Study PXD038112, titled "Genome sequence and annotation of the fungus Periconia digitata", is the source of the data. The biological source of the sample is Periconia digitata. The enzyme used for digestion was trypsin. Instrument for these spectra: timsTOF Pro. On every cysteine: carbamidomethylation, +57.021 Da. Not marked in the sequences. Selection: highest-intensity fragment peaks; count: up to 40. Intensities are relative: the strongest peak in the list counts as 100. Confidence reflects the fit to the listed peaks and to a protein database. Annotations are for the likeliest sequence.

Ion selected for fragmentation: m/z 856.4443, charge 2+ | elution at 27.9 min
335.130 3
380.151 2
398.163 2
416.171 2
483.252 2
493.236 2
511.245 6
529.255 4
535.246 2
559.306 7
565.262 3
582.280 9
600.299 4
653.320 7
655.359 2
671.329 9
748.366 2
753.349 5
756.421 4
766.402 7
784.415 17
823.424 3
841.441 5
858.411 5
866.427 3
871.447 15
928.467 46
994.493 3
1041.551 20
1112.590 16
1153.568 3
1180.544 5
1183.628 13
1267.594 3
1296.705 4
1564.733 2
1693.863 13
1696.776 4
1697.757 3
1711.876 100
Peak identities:
m/z 1711.876: parent
m/z 928.467: y9
m/z 1041.551: y10
m/z 784.415: b9
m/z 1112.590: y11
m/z 871.447: y8
m/z 1183.628: y12
m/z 582.280: b7-18
m/z 671.329: b8
m/z 653.320: b8-18
m/z 766.402: b9-18
m/z 559.306: y5
m/z 511.245: b6-18
m/z 841.441: b10
m/z 529.255: b6
m/z 600.299: b7
m/z 756.421: a9
m/z 1296.705: y13
m/z 823.424: b10-18
m/z 1153.568: b13
m/z 416.171: b5
m/z 398.163: b5-18
Putative IDs:
1. EGAGTIAALGPNTPSDLK | fairly confident, 90%
Calculated monoisotopic mass: 1710.8788 Da; Explained intensity: 82%; Bonds covered: 7 of 17; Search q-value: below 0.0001; Species: Periconia digitata; Neutral mass: 1710.874 Da; Stretches of unproven order: E1-T5, P11-T13, P14-K18